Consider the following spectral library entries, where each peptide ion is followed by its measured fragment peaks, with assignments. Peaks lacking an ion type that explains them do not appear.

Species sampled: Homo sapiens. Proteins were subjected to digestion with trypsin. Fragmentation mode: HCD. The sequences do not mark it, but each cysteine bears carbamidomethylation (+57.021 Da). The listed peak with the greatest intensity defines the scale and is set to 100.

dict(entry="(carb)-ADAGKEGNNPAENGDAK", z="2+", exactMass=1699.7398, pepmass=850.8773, mass=[129.102,147.113,186.123,218.150,230.077,301.114,390.197,504.239,615.274,633.283,736.340,783.363,801.373,842.362,915.416,1086.483,1215.520,1400.633], I=[100,25,30,92,68,28,21,52,20,24,25,20,84,50,19,73,28,21], ion=["y(1)-18","y(1)","int. GK","y(2)","b(2)","b(3)","y(4)","y(5)","b(6)","y(6)","y(15)^2","y(8)-18","y(8)","prec-17^2","y(9)","y(11)","y(12)","y(14)"])
Match confidence: confident, 99%

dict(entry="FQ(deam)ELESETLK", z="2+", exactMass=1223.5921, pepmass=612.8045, mass=[102.055,120.081,129.102,130.086,147.112,189.087,197.129,199.071,203.102,213.087,215.139,217.081,231.097,243.133,249.123,260.196,277.118,361.246,406.161,577.318,706.362,819.446,930.485,948.488,1059.511,1077.535], I=[21,100,21,11,19,5,5,5,24,3,9,7,21,6,67,5,46,7,14,15,27,24,9,46,3,13], ion=["immonium E","immonium F","y(1)-18","y(1)-17","y(1)","int. ES-28","int. TL-18","int. ES-18","int. ET-28","int. ET-18","int. TL","int. ES","int. ET","int. EL","a(2)","y(2)","b(2)","y(3)","b(3)","y(5)","y(6)","y(7)","y(8)-18","y(8)","y(9)-18","y(9)"])
Match confidence: confident, 99%